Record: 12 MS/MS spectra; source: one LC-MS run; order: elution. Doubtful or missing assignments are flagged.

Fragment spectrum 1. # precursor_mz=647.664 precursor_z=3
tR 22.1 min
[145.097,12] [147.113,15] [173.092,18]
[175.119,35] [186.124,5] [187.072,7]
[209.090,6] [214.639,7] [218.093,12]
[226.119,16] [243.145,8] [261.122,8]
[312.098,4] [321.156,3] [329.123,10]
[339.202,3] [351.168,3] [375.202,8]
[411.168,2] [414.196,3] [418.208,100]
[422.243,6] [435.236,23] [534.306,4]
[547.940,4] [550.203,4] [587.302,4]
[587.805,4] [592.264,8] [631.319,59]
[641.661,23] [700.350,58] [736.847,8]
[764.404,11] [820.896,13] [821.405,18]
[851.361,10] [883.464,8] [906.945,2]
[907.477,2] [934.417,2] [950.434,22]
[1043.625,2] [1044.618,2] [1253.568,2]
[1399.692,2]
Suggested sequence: EGLNKPESNEQRQNGLK
Match confidence: strong
Lower-ranked matches: none
Formula: C79H133N27O30; Explained intensity: 23%; Precursor neutral mass: 1939.970 Da
Ions assigned:
[145.097,12][unknown] [147.113,15][y1] [173.092,18][unknown]
[175.119,35][unknown] [186.124,5][unknown] [187.072,7][b2]
[209.090,6][unknown] [214.639,7][unknown] [218.093,12][unknown]
[226.119,16][unknown] [243.145,8][unknown] [261.122,8][unknown]
[312.098,4][unknown] [321.156,3][unknown] [329.123,10][unknown]
[339.202,3][unknown] [351.168,3][unknown] [375.202,8][unknown]
[411.168,2][unknown] [414.196,3][b4] [418.208,100][unknown]
[422.243,6][y7(2+)] [435.236,23][unknown] [534.306,4][unknown]
[547.940,4][unknown] [550.203,4][unknown] [587.302,4][y10(2+)]
[587.805,4][y10(2+) M+1] [592.264,8][unknown] [631.319,59][unknown]
[641.661,23][parent-18(3+)] [700.350,58][y12(2+)] [736.847,8][unknown]
[764.404,11][y13(2+)] [820.896,13][unknown] [821.405,18][unknown]
[851.361,10][unknown] [883.464,8][unknown] [906.945,2][unknown]
[907.477,2][unknown] [934.417,2][unknown] [950.434,22][unknown]
[1043.625,2][unknown] [1044.618,2][unknown] [1253.568,2][unknown]
[1399.692,2][y12]

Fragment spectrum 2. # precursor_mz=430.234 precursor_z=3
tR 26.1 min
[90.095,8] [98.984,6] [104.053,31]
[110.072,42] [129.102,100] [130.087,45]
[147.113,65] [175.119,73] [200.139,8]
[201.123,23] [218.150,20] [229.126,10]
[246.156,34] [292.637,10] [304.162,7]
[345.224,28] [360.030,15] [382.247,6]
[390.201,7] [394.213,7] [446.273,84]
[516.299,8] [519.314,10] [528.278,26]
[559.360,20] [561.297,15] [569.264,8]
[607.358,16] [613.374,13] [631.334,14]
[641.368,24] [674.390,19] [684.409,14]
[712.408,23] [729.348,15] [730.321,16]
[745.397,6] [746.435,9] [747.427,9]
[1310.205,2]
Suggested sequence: KDEQTGAITVAR
Match confidence: strong
Lower-ranked matches: none
Formula: C53H93N17O20; Explained intensity: 28%; Precursor neutral mass: 1287.680 Da
Ions assigned:
[90.095,8][unknown] [98.984,6][unknown] [104.053,31][unknown]
[110.072,42][unknown] [129.102,100][unknown] [130.087,45][unknown]
[147.113,65][unknown] [175.119,73][y1] [200.139,8][unknown]
[201.123,23][unknown] [218.150,20][unknown] [229.126,10][unknown]
[246.156,34][y2] [292.637,10][b5-18(2+)] [304.162,7][unknown]
[345.224,28][y3] [360.030,15][unknown] [382.247,6][unknown]
[390.201,7][unknown] [394.213,7][unknown] [446.273,84][y4]
[516.299,8][unknown] [519.314,10][unknown] [528.278,26][unknown]
[559.360,20][y5] [561.297,15][unknown] [569.264,8][unknown]
[607.358,16][unknown] [613.374,13][unknown] [631.334,14][unknown]
[641.368,24][unknown] [674.390,19][unknown] [684.409,14][unknown]
[712.408,23][unknown] [729.348,15][unknown] [730.321,16][unknown]
[745.397,6][unknown] [746.435,9][unknown] [747.427,9][unknown]
[1310.205,2][unknown]

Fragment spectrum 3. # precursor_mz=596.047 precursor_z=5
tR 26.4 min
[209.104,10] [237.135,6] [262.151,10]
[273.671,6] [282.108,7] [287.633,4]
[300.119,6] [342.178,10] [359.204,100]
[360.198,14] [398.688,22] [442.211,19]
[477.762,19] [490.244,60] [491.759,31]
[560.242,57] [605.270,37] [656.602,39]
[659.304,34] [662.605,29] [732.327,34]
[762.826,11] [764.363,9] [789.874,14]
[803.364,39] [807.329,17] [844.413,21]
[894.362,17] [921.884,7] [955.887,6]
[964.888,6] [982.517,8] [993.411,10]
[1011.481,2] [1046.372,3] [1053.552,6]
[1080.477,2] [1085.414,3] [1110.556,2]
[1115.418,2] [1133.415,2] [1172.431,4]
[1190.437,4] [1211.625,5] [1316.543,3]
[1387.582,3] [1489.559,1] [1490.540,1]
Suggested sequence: NRSSDVHSSGSSDAHMDASGPSDSDMPSR
Match confidence: very strong
Lower-ranked matches: none
Formula: C113H178N40O51S2; Explained intensity: 60%; Precursor neutral mass: 2975.199 Da
Ions assigned:
[209.104,10][int. AH] [237.135,6][int. VH] [262.151,10][y2]
[273.671,6][unknown] [282.108,7][int. PSD-18] [287.633,4][unknown]
[300.119,6][int. PSD] [342.178,10][y3-17] [359.204,100][y3]
[360.198,14][unknown] [398.688,22][b7(2+)] [442.211,19][unknown]
[477.762,19][unknown] [490.244,60][y4] [491.759,31][unknown]
[560.242,57][b5] [605.270,37][y5] [656.602,39][unknown]
[659.304,34][b6] [662.605,29][b20(3+)] [732.327,34][unknown]
[762.826,11][b15(2+)] [764.363,9][unknown] [789.874,14][unknown]
[803.364,39][unknown] [807.329,17][y7] [844.413,21][unknown]
[894.362,17][y8] [921.884,7][unknown] [955.887,6][b19-18(2+)]
[964.888,6][b19(2+)] [982.517,8][unknown] [993.411,10][b20(2+)]
[1011.481,2][unknown] [1046.372,3][unknown] [1053.552,6][unknown]
[1080.477,2][unknown] [1085.414,3][unknown] [1110.556,2][unknown]
[1115.418,2][unknown] [1133.415,2][unknown] [1172.431,4][unknown]
[1190.437,4][unknown] [1211.625,5][unknown] [1316.543,3][b13]
[1387.582,3][b14] [1489.559,1][unknown] [1490.540,1][unknown]

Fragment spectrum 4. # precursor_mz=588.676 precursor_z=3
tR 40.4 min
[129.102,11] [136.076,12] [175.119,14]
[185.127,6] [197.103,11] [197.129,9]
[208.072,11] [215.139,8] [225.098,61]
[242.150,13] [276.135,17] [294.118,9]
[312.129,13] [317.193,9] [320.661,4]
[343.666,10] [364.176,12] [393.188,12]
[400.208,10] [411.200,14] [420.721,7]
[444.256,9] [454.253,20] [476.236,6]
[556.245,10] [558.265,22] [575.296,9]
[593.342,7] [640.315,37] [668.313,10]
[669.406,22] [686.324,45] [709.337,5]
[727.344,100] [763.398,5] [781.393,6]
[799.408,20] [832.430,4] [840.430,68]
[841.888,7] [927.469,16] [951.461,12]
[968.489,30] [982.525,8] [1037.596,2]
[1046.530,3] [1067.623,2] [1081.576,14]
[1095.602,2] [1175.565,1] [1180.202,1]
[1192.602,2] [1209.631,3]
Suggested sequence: SSSRLPVPSAIPKPATR
Match confidence: strong
Lower-ranked matches: none
Formula: C77H134N24O23; Explained intensity: 8%; Precursor neutral mass: 1763.006 Da
Ions assigned:
[129.102,11][unknown] [136.076,12][unknown] [175.119,14][y1]
[185.127,6][unknown] [197.103,11][unknown] [197.129,9][unknown]
[208.072,11][unknown] [215.139,8][unknown] [225.098,61][unknown]
[242.150,13][unknown] [276.135,17][unknown] [294.118,9][unknown]
[312.129,13][unknown] [317.193,9][unknown] [320.661,4][unknown]
[343.666,10][unknown] [364.176,12][unknown] [393.188,12][unknown]
[400.208,10][unknown] [411.200,14][unknown] [420.721,7][unknown]
[444.256,9][y4] [454.253,20][unknown] [476.236,6][unknown]
[556.245,10][unknown] [558.265,22][unknown] [575.296,9][unknown]
[593.342,7][unknown] [640.315,37][unknown] [668.313,10][unknown]
[669.406,22][y6] [686.324,45][unknown] [709.337,5][unknown]
[727.344,100][unknown] [763.398,5][unknown] [781.393,6][unknown]
[799.408,20][unknown] [832.430,4][unknown] [840.430,68][unknown]
[841.888,7][unknown] [927.469,16][unknown] [951.461,12][unknown]
[968.489,30][unknown] [982.525,8][b10] [1037.596,2][y10]
[1046.530,3][unknown] [1067.623,2][a11] [1081.576,14][unknown]
[1095.602,2][b11] [1175.565,1][unknown] [1180.202,1][unknown]
[1192.602,2][unknown] [1209.631,3][unknown]

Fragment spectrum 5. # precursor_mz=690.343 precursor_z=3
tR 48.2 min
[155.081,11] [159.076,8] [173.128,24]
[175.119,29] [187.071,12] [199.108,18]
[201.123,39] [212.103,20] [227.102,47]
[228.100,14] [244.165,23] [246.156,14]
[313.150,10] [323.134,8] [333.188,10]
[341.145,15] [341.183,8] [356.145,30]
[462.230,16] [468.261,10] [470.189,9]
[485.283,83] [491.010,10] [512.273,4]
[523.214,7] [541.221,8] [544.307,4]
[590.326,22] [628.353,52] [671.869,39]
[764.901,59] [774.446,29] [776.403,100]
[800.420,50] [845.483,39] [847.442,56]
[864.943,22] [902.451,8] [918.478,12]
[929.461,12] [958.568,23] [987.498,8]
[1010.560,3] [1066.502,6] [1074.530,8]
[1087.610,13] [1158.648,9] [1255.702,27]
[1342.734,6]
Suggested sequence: GGPEEAGESPAELAALKESAR
Match confidence: very strong
Lower-ranked matches: none
Formula: C86H141N25O34; Explained intensity: 62%; Precursor neutral mass: 2068.007 Da
Ions assigned:
[155.081,11][int. GP] [159.076,8][int. SA] [173.128,24][unknown]
[175.119,29][y1] [187.071,12][int. GE] [199.108,18][int. PE-28]
[201.123,39][unknown] [212.103,20][b3] [227.102,47][int. PE]
[228.100,14][unknown] [244.165,23][unknown] [246.156,14][y2]
[313.150,10][a4] [323.134,8][b4-18] [333.188,10][y3]
[341.145,15][b4] [341.183,8][unknown] [356.145,30][int. PEE]
[462.230,16][y4] [468.261,10][unknown] [470.189,9][b5]
[485.283,83][unknown] [491.010,10][unknown] [512.273,4][unknown]
[523.214,7][b6-18] [541.221,8][b6] [544.307,4][y10(2+)]
[590.326,22][y5] [628.353,52][y12(2+)] [671.869,39][y13(2+)]
[764.901,59][y15(2+)] [774.446,29][y7] [776.403,100][unknown]
[800.420,50][y16(2+)] [845.483,39][y8] [847.442,56][unknown]
[864.943,22][y17(2+)] [902.451,8][unknown] [918.478,12][unknown]
[929.461,12][y18(2+)] [958.568,23][y9] [987.498,8][unknown]
[1010.560,3][unknown] [1066.502,6][unknown] [1074.530,8][unknown]
[1087.610,13][y10] [1158.648,9][y11] [1255.702,27][y12]
[1342.734,6][y13]

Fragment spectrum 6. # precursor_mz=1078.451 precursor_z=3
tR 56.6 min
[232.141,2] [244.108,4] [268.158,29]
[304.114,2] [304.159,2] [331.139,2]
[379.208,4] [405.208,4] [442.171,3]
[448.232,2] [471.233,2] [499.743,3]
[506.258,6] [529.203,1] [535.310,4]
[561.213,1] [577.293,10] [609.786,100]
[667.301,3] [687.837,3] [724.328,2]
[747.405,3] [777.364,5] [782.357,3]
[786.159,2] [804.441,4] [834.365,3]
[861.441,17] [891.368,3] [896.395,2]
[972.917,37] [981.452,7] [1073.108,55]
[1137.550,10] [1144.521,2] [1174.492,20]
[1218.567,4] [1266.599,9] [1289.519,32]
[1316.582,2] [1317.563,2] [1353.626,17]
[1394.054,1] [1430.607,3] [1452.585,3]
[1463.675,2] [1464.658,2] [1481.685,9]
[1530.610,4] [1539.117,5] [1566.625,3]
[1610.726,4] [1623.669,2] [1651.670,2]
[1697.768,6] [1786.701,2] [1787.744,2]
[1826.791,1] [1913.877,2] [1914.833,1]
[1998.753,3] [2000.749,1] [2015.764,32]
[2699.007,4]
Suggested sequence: RGAYGGGYGGYDDYNGYNDGYGFGSDRFGR
Match confidence: very strong
Lower-ranked matches: none
Formula: C142H185N41O48; Explained intensity: 62%; Precursor neutral mass: 3232.331 Da
Ions assigned:
[232.141,2][y2] [244.108,4][unknown] [268.158,29][y4(2+)]
[304.114,2][unknown] [304.159,2][unknown] [331.139,2][unknown]
[379.208,4][y3] [405.208,4][unknown] [442.171,3][unknown]
[448.232,2][b4] [471.233,2][y8(2+)] [499.743,3][y9(2+)]
[506.258,6][unknown] [529.203,1][unknown] [535.310,4][y4]
[561.213,1][unknown] [577.293,10][unknown] [609.786,100][y11(2+)]
[667.301,3][y12(2+)] [687.837,3][unknown] [724.328,2][y13(2+)]
[747.405,3][unknown] [777.364,5][y7-17] [782.357,3][b8]
[786.159,2][unknown] [804.441,4][unknown] [834.365,3][y15(2+)]
[861.441,17][unknown] [891.368,3][unknown] [896.395,2][b10]
[972.917,37][y17(2+)] [981.452,7][y9-17] [1073.108,55][unknown]
[1137.550,10][unknown] [1144.521,2][y10-17] [1174.492,20][b12]
[1218.567,4][y11] [1266.599,9][unknown] [1289.519,32][b13]
[1316.582,2][y12-17] [1317.563,2][unknown] [1353.626,17][unknown]
[1394.054,1][unknown] [1430.607,3][y13-17] [1452.585,3][b14]
[1463.675,2][unknown] [1464.658,2][unknown] [1481.685,9][unknown]
[1530.610,4][y29-17(2+)] [1539.117,5][y29(2+)] [1566.625,3][b15]
[1610.726,4][unknown] [1623.669,2][unknown] [1651.670,2][unknown]
[1697.768,6][unknown] [1786.701,2][b17] [1787.744,2][unknown]
[1826.791,1][unknown] [1913.877,2][unknown] [1914.833,1][unknown]
[1998.753,3][b19-17] [2000.749,1][unknown] [2015.764,32][b19]
[2699.007,4][b26]

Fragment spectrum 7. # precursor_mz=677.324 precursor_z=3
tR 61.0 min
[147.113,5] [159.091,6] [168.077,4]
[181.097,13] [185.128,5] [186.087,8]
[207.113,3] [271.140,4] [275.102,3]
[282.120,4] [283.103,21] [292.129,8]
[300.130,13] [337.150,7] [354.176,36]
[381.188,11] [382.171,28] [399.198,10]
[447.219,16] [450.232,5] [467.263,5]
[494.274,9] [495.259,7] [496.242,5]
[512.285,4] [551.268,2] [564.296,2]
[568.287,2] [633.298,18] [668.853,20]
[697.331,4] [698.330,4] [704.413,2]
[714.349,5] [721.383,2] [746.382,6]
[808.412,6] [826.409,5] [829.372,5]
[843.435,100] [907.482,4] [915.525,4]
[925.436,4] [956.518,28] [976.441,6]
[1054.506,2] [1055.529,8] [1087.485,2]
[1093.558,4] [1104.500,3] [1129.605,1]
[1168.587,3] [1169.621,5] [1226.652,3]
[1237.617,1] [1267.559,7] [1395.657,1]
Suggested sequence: YQETLKYQFDAFYGEK
Match confidence: strong
Lower-ranked matches: none
Formula: C96H132N20O29; Explained intensity: 11%; Precursor neutral mass: 2028.950 Da
Ions assigned:
[147.113,5][y1] [159.091,6][unknown] [168.077,4][unknown]
[181.097,13][unknown] [185.128,5][unknown] [186.087,8][unknown]
[207.113,3][unknown] [271.140,4][unknown] [275.102,3][b2-17]
[282.120,4][unknown] [283.103,21][unknown] [292.129,8][b2]
[300.130,13][unknown] [337.150,7][unknown] [354.176,36][unknown]
[381.188,11][unknown] [382.171,28][unknown] [399.198,10][unknown]
[447.219,16][unknown] [450.232,5][unknown] [467.263,5][unknown]
[494.274,9][unknown] [495.259,7][unknown] [496.242,5][y4]
[512.285,4][unknown] [551.268,2][unknown] [564.296,2][unknown]
[568.287,2][unknown] [633.298,18][unknown] [668.853,20][unknown]
[697.331,4][unknown] [698.330,4][y11(2+)] [704.413,2][unknown]
[714.349,5][y6] [721.383,2][unknown] [746.382,6][unknown]
[808.412,6][unknown] [826.409,5][unknown] [829.372,5][y7]
[843.435,100][unknown] [907.482,4][unknown] [915.525,4][unknown]
[925.436,4][y15-17(2+)] [956.518,28][unknown] [976.441,6][y8]
[1054.506,2][unknown] [1055.529,8][unknown] [1087.485,2][unknown]
[1093.558,4][unknown] [1104.500,3][y9] [1129.605,1][unknown]
[1168.587,3][unknown] [1169.621,5][unknown] [1226.652,3][unknown]
[1237.617,1][unknown] [1267.559,7][y10] [1395.657,1][y11]
Looks chimeric with: QGNVLPLWGNEK (2+), giving b2 186.087, b3 300.130, b4 399.198, y4 447.219, b5 512.285, y5 633.298, y6 746.382, y7 843.435, y8 956.518, y11 1226.652

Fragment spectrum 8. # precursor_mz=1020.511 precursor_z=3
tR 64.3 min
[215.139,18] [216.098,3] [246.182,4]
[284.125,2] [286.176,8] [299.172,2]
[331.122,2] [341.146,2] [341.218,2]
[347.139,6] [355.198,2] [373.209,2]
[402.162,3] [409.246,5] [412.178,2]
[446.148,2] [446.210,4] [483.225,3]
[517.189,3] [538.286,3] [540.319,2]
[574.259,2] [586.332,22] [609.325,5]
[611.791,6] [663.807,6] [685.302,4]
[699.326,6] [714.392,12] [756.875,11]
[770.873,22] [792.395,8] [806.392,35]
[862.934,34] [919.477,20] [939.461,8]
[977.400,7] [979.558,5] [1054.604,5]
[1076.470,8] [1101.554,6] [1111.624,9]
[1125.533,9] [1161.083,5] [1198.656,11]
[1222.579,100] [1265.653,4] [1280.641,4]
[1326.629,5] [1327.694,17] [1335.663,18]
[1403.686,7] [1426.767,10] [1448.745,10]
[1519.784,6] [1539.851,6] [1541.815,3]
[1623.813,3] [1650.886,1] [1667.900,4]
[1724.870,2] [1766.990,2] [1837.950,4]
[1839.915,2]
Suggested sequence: TLASQDDKPLNYGHALLPGEGAAMAEYVK
Match confidence: very strong
Lower-ranked matches: none
Formula: C135H211N35O44S; Explained intensity: 61%; Precursor neutral mass: 3058.511 Da
Ions assigned:
[215.139,18][b2] [216.098,3][int. SQ] [246.182,4][y2]
[284.125,2][int. PGE] [286.176,8][b3] [299.172,2][unknown]
[331.122,2][unknown] [341.146,2][int. PGEG] [341.218,2][unknown]
[347.139,6][unknown] [355.198,2][b4-18] [373.209,2][b4]
[402.162,3][int. ASQD] [409.246,5][y3] [412.178,2][unknown]
[446.148,2][unknown] [446.210,4][unknown] [483.225,3][unknown]
[517.189,3][unknown] [538.286,3][y4] [540.319,2][unknown]
[574.259,2][unknown] [586.332,22][unknown] [609.325,5][y5]
[611.791,6][y12(2+)] [663.807,6][unknown] [685.302,4][unknown]
[699.326,6][unknown] [714.392,12][unknown] [756.875,11][unknown]
[770.873,22][b14(2+)] [792.395,8][unknown] [806.392,35][b15(2+)]
[862.934,34][b16(2+)] [919.477,20][b17(2+)] [939.461,8][y9]
[977.400,7][unknown] [979.558,5][unknown] [1054.604,5][unknown]
[1076.470,8][unknown] [1101.554,6][unknown] [1111.624,9][unknown]
[1125.533,9][y11] [1161.083,5][unknown] [1198.656,11][unknown]
[1222.579,100][y12] [1265.653,4][unknown] [1280.641,4][unknown]
[1326.629,5][unknown] [1327.694,17][unknown] [1335.663,18][y13]
[1403.686,7][b13] [1426.767,10][unknown] [1448.745,10][y14]
[1519.784,6][y15] [1539.851,6][unknown] [1541.815,3][unknown]
[1623.813,3][unknown] [1650.886,1][unknown] [1667.900,4][unknown]
[1724.870,2][b16] [1766.990,2][unknown] [1837.950,4][b17]
[1839.915,2][unknown]

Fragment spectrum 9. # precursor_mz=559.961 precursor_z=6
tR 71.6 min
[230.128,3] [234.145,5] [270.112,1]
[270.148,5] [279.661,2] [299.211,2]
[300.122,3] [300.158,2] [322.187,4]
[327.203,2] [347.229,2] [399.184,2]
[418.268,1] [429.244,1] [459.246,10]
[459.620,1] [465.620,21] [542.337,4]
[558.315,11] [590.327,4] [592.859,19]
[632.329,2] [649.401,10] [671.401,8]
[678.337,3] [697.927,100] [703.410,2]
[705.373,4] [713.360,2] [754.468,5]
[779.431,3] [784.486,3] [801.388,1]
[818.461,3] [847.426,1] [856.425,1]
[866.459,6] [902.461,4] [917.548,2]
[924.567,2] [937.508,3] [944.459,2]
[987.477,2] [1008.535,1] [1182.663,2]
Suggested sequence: ASEPAGGPRREDIVDTM[+15.9949]VFKPSDVLLVHFR
Match confidence: weak
Lower-ranked matches: none
Precursor neutral mass: 3353.722 Da
Ions assigned:
[230.128,3][y3(2+)] [234.145,5][unknown] [270.112,1][b3-18]
[270.148,5][unknown] [279.661,2][y4(2+)] [299.211,2][unknown]
[300.122,3][unknown] [300.158,2][unknown] [322.187,4][y2]
[327.203,2][unknown] [347.229,2][unknown] [399.184,2][unknown]
[418.268,1][unknown] [429.244,1][unknown] [459.246,10][y3]
[459.620,1][unknown] [465.620,21][unknown] [542.337,4][unknown]
[558.315,11][y4] [590.327,4][unknown] [592.859,19][unknown]
[632.329,2][unknown] [649.401,10][unknown] [671.401,8][y5]
[678.337,3][unknown] [697.927,100][unknown] [703.410,2][unknown]
[705.373,4][unknown] [713.360,2][unknown] [754.468,5][unknown]
[779.431,3][unknown] [784.486,3][y6] [801.388,1][unknown]
[818.461,3][unknown] [847.426,1][unknown] [856.425,1][unknown]
[866.459,6][unknown] [902.461,4][unknown] [917.548,2][unknown]
[924.567,2][unknown] [937.508,3][unknown] [944.459,2][unknown]
[987.477,2][unknown] [1008.535,1][unknown] [1182.663,2][y10]

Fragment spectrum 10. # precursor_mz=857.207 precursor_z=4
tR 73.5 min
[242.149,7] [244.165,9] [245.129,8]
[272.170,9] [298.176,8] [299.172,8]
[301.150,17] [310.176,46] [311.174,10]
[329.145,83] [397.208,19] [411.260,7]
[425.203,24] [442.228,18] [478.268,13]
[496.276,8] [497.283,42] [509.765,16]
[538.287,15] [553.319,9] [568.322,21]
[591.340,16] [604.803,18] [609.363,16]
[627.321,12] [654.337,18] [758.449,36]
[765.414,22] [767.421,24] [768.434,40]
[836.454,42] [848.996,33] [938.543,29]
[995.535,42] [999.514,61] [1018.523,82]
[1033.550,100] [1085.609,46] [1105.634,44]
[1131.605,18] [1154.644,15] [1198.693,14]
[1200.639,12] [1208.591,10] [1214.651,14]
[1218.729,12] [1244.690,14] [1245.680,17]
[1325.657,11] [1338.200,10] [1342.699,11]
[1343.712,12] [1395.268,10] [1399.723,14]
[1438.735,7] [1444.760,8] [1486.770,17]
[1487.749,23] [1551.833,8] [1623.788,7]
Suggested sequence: DNVILSDIRKPPAHVFHSGPFVYANILDYK
Match confidence: strong
Lower-ranked matches: none
Formula: C160H241N41O43; Explained intensity: 43%; Precursor neutral mass: 3424.799 Da
Ions assigned:
[242.149,7][unknown] [244.165,9][unknown] [245.129,8][int. PF]
[272.170,9][unknown] [298.176,8][unknown] [299.172,8][int. ANI]
[301.150,17][a3] [310.176,46][y2] [311.174,10][unknown]
[329.145,83][b3] [397.208,19][unknown] [411.260,7][unknown]
[425.203,24][y3] [442.228,18][b4] [478.268,13][unknown]
[496.276,8][unknown] [497.283,42][unknown] [509.765,16][unknown]
[538.287,15][y4] [553.319,9][unknown] [568.322,21][unknown]
[591.340,16][unknown] [604.803,18][unknown] [609.363,16][unknown]
[627.321,12][unknown] [654.337,18][unknown] [758.449,36][unknown]
[765.414,22][y6] [767.421,24][unknown] [768.434,40][unknown]
[836.454,42][y7] [848.996,33][unknown] [938.543,29][unknown]
[995.535,42][y26(3+)] [999.514,61][y8] [1018.523,82][unknown]
[1033.550,100][b19-18(2+)] [1085.609,46][unknown] [1105.634,44][unknown]
[1131.605,18][unknown] [1154.644,15][b10] [1198.693,14][unknown]
[1200.639,12][y21(2+)] [1208.591,10][unknown] [1214.651,14][unknown]
[1218.729,12][unknown] [1244.690,14][unknown] [1245.680,17][unknown]
[1325.657,11][unknown] [1338.200,10][unknown] [1342.699,11][y11]
[1343.712,12][y11 M+1] [1395.268,10][unknown] [1399.723,14][y12]
[1438.735,7][unknown] [1444.760,8][b26(2+)] [1486.770,17][y13]
[1487.749,23][unknown] [1551.833,8][unknown] [1623.788,7][unknown]

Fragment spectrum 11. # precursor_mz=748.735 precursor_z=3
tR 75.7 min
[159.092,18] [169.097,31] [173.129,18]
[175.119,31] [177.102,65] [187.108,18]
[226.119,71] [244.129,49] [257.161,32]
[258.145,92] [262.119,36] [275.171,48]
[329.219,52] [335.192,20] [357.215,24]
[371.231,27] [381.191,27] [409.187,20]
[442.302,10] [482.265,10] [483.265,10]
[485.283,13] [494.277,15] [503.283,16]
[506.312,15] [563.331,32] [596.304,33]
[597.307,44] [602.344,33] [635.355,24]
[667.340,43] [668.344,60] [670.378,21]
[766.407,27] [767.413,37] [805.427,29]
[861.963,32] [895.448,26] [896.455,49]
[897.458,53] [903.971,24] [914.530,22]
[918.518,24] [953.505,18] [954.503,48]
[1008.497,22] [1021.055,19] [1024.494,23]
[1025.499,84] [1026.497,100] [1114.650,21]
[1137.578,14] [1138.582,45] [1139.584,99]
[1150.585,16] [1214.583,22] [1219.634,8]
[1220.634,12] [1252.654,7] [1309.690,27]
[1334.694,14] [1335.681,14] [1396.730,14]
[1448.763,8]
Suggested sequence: GFGFILFKDSSSVEKVLDQK
Match confidence: strong
Lower-ranked matches: none
Formula: C104H162N24O31; Explained intensity: 26%; Precursor neutral mass: 2243.183 Da
Ions assigned:
[159.092,18][unknown] [169.097,31][unknown] [173.129,18][unknown]
[175.119,31][unknown] [177.102,65][a2] [187.108,18][unknown]
[226.119,71][unknown] [244.129,49][unknown] [257.161,32][y2-18]
[258.145,92][y2-17] [262.119,36][b3] [275.171,48][y2]
[329.219,52][unknown] [335.192,20][unknown] [357.215,24][y6-17(2+)]
[371.231,27][unknown] [381.191,27][a4] [409.187,20][b4]
[442.302,10][unknown] [482.265,10][unknown] [483.265,10][unknown]
[485.283,13][unknown] [494.277,15][unknown] [503.283,16][y4]
[506.312,15][unknown] [563.331,32][unknown] [596.304,33][unknown]
[597.307,44][unknown] [602.344,33][y5] [635.355,24][b6]
[667.340,43][unknown] [668.344,60][unknown] [670.378,21][unknown]
[766.407,27][unknown] [767.413,37][unknown] [805.427,29][y14(2+)]
[861.963,32][y15(2+)] [895.448,26][unknown] [896.455,49][unknown]
[897.458,53][unknown] [903.971,24][unknown] [914.530,22][unknown]
[918.518,24][y16(2+)] [953.505,18][unknown] [954.503,48][unknown]
[1008.497,22][unknown] [1021.055,19][unknown] [1024.494,23][unknown]
[1025.499,84][unknown] [1026.497,100][unknown] [1114.650,21][unknown]
[1137.578,14][unknown] [1138.582,45][unknown] [1139.584,99][unknown]
[1150.585,16][unknown] [1214.583,22][unknown] [1219.634,8][unknown]
[1220.634,12][unknown] [1252.654,7][unknown] [1309.690,27][unknown]
[1334.694,14][y12] [1335.681,14][unknown] [1396.730,14][unknown]
[1448.763,8][unknown]
Looks chimeric with: VSGLLEEVAGGFTSK (2+), giving b2 187.108, b3 244.129, y3 335.192, y4 482.265, y6 596.304, y7 667.340, y8 766.407, y9 895.448, y10 1024.494, y11 1137.578

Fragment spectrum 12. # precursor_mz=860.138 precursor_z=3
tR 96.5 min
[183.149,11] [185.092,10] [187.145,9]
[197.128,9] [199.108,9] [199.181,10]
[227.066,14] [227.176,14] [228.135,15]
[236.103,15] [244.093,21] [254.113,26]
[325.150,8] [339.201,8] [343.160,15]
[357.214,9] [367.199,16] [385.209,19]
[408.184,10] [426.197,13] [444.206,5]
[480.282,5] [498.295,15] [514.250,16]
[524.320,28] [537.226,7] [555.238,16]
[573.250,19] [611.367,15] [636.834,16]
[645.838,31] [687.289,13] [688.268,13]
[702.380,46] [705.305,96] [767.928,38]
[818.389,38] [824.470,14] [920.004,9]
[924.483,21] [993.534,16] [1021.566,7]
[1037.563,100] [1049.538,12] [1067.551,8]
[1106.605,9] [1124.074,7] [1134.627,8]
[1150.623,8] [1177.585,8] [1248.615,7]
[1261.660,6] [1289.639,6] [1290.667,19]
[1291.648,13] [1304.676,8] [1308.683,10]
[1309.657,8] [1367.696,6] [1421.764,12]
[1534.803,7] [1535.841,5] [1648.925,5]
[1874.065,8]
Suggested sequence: AALEEPKGQIPSSLLLLLPTGSTEN
Match confidence: strong
Lower-ranked matches: none
Formula: C114H192N28O39; Explained intensity: 65%; Precursor neutral mass: 2577.392 Da
Ions assigned:
[183.149,11][unknown] [185.092,10][int. PS] [187.145,9][unknown]
[197.128,9][unknown] [199.108,9][int. PT] [199.181,10][int. LL-28]
[227.066,14][unknown] [227.176,14][int. LL] [228.135,15][unknown]
[236.103,15][unknown] [244.093,21][y2-18] [254.113,26][unknown]
[325.150,8][unknown] [339.201,8][int. QIP] [343.160,15][int. PTGS]
[357.214,9][a4] [367.199,16][b4-18] [385.209,19][b4]
[408.184,10][unknown] [426.197,13][unknown] [444.206,5][int. PTGST]
[480.282,5][unknown] [498.295,15][int. PSSLL] [514.250,16][b5]
[524.320,28][int. PKGQI] [537.226,7][unknown] [555.238,16][unknown]
[573.250,19][int. PTGSTE] [611.367,15][unknown] [636.834,16][unknown]
[645.838,31][b13-18(2+)] [687.289,13][y7-18] [688.268,13][unknown]
[702.380,46][b14-18(2+)] [705.305,96][y7] [767.928,38][b15(2+)]
[818.389,38][y8] [824.470,14][b16(2+)] [920.004,9][unknown]
[924.483,21][b9] [993.534,16][unknown] [1021.566,7][unknown]
[1037.563,100][b10] [1049.538,12][unknown] [1067.551,8][unknown]
[1106.605,9][unknown] [1124.074,7][unknown] [1134.627,8][unknown]
[1150.623,8][unknown] [1177.585,8][unknown] [1248.615,7][unknown]
[1261.660,6][unknown] [1289.639,6][unknown] [1290.667,19][b13-18]
[1291.648,13][b13-17] [1304.676,8][unknown] [1308.683,10][b13]
[1309.657,8][unknown] [1367.696,6][unknown] [1421.764,12][b14]
[1534.803,7][unknown] [1535.841,5][unknown] [1648.925,5][unknown]
[1874.065,8][unknown]

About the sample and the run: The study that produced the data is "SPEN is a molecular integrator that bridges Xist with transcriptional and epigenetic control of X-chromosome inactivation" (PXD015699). In terms of species, the sample is from Mus musculus. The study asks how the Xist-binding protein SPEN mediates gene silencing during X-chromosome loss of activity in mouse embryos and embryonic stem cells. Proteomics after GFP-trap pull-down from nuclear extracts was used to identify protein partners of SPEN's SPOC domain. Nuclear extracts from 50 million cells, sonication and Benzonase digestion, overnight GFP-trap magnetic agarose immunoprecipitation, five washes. Sample conditions: material: nuclear extract; extract: GFP-trap immunoprecipitate. The digest was prepared with trypsin. Data were collected with HCD fragmentation on Q Exactive HF-X.